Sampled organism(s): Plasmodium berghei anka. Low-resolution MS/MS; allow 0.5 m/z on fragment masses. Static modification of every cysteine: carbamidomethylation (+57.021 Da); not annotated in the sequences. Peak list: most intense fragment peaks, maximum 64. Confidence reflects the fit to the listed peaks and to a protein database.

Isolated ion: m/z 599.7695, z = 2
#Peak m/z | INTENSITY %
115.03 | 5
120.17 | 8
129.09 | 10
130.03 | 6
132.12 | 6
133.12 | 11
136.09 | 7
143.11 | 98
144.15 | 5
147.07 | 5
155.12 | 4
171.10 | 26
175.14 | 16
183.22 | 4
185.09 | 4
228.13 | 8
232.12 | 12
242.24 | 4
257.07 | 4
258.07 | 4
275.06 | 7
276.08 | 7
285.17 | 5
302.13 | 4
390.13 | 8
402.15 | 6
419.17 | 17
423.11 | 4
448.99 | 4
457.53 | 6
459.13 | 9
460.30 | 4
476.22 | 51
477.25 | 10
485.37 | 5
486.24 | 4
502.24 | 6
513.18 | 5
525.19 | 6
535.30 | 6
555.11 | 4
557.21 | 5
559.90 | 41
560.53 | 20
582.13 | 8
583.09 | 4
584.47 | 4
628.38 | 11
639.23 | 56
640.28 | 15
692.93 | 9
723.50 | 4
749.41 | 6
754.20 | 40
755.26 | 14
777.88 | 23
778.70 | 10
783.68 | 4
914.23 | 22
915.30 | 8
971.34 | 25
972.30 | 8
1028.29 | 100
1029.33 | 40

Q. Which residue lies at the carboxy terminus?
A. Arginine (R).

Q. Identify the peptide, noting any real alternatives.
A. GLGGCDYGPFR (99%)

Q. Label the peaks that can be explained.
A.
y9	1028.29
a2	143.11
y5	639.23
y4	476.22
b6	559.90
y9 M+1	1029.33
y6	754.20
b2	171.10
y8	971.34
y7	914.23
y3	419.17
y1	175.14
y5 M+1	640.28
y6 M+1	755.26
y4 M+1	477.25
y4-NH3	459.13
b3	228.13
y8 M+1	972.30
immonium F	120.17
y7 M+1	915.30
immonium Y	136.09
y3-NH3	402.15
b4	285.17
a4	257.07
y4-NH3 M+1	460.30

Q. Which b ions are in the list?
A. b2, b3, b4 and b6.

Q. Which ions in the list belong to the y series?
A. y1, y3, y4, y5, y6, y7, y8 and y9.